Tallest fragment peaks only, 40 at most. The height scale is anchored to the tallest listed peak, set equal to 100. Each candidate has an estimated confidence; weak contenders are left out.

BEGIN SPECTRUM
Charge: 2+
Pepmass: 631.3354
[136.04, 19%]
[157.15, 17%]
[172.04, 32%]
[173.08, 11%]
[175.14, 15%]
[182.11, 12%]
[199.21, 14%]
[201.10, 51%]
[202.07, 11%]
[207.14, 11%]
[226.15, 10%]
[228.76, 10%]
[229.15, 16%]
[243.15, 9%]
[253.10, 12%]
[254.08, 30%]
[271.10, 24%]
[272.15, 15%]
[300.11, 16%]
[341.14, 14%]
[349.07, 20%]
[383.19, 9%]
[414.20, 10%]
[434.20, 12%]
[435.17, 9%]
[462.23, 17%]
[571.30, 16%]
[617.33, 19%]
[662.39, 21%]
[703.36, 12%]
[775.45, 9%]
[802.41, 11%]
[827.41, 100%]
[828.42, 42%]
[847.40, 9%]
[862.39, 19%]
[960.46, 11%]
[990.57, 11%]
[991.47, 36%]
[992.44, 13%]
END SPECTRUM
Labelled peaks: 349.07 [y(3) +SDK] | 462.23 [y(4) +L] | 662.39 [y(6) +SL] | 775.45 [y(7) +I] | 862.39 [y(8) +S] | 991.47 [y(9) +E] | 172.04 [b(2) +NG] | 271.10 [b(3) +V] | 253.10 [b(3)-H2O] | 254.08 [b(3)-NH3] | 383.19 [b(4)-NH3] | 243.15 [a(3)] | 992.44 [y(9) 13C]
Possible sequences:
1) NGVESISLLSDK (almost certain, 99%)
Chemical formula: C53H92N14O21
Theoretical neutral mass: 1260.6561 Da
Mass error: +0.1 ppm
Explained intensity: 33%
Backbone bonds with an ion: 7 of 11
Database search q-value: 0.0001
From protein: Beta-ketoacyl synthase (Tery_3821, Q10Y09)
Measured neutral mass: 1260.656 Da
Residues whose order the peaks leave open: N1-G2, S7-L8, S10-K12

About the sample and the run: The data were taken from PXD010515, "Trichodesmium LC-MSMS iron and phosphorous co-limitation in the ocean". Derived from Trichodesmium erythraeum IMS101. Experimental condition: strain: IMS101. Protein digestion was performed with trypsin. The data come from Orbitrap Fusion. Expect fragment mass errors of up to 0.5 m/z.